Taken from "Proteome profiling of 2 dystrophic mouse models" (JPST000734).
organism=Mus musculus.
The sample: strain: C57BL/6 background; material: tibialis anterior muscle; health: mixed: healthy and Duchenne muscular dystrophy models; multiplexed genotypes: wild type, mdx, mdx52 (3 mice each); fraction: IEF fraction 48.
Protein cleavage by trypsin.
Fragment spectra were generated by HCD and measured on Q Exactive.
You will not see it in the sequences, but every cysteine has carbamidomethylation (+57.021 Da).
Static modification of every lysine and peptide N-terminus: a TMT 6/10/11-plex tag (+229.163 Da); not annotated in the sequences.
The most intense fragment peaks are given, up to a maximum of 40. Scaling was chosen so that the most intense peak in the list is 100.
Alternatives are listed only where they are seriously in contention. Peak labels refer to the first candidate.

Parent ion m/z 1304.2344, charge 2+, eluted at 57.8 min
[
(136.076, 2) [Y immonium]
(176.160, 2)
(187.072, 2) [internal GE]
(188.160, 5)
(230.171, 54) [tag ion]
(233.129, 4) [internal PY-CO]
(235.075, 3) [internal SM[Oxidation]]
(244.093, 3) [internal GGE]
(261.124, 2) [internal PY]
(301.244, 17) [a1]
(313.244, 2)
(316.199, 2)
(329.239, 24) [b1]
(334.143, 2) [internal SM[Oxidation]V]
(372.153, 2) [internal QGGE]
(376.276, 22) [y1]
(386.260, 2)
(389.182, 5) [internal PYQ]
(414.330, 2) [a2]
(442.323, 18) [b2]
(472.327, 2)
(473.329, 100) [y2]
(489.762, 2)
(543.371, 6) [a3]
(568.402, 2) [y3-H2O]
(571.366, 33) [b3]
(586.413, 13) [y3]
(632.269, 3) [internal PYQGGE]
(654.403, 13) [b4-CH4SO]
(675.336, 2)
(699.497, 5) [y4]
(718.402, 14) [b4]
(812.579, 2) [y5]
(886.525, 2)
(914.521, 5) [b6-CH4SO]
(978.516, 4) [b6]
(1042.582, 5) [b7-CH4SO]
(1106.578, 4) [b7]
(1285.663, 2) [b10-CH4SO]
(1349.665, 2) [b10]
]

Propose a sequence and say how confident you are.
VLEM[Oxidation]PYQGGELSM[Oxidation]VILLPK
Conf.: 0.99
Competing matches: n/a

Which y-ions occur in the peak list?
y1, y2, y3, y4 and y5.

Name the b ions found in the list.
b1, b2, b3, b4, b6, b7 and b10.

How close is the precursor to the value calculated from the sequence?
Referenced to the computed m/z of 1304.2307, the error is +2.8 ppm.